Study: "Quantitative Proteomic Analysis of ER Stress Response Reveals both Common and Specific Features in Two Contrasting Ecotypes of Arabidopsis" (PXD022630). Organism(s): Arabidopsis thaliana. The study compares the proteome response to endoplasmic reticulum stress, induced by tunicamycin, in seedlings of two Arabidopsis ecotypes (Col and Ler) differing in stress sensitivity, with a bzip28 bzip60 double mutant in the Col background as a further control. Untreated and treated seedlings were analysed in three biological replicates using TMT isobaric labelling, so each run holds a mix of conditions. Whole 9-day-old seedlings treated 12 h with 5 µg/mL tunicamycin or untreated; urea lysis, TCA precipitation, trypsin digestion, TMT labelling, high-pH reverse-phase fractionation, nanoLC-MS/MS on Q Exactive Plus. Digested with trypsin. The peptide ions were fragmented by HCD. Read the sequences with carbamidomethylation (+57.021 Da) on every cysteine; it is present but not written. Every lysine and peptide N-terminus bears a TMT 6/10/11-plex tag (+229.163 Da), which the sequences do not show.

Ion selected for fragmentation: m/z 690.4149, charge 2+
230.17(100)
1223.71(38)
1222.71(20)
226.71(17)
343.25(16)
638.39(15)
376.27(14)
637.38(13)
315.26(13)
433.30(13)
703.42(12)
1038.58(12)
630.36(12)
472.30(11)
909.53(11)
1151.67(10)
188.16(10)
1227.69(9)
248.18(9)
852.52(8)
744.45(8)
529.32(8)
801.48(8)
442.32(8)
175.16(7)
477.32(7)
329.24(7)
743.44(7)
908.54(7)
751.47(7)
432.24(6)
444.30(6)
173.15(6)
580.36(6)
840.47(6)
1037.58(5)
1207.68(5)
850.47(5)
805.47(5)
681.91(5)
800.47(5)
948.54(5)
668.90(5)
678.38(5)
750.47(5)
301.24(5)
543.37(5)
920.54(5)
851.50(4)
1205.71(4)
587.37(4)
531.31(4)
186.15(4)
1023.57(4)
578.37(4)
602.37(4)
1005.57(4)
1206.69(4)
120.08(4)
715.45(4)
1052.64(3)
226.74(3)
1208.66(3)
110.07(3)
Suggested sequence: LEGTIGFGK, probability 99%
Modifications: only the fixed ones
Precursor error: -5.3 ppm
Explained intensity: 44%
Bonds covered: 8 of 8
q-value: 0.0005
Measured neutral mass: 1378.815 Da
Peak identities: 230.17 tag ion, 343.25 b1, 376.27 y1, 637.38 y4, 315.26 a1, 433.30 y2, 630.36 b4, 472.30 b2, 529.32 b3, 743.44 b5, 908.54 y7, 444.30 a2, 580.36 y3, 1037.58 y8, 681.91 p-NH3 2+, 800.47 b6, 750.47 y5, 851.50 y6, 602.37 a4, 120.08 Imm-F, 715.45 a5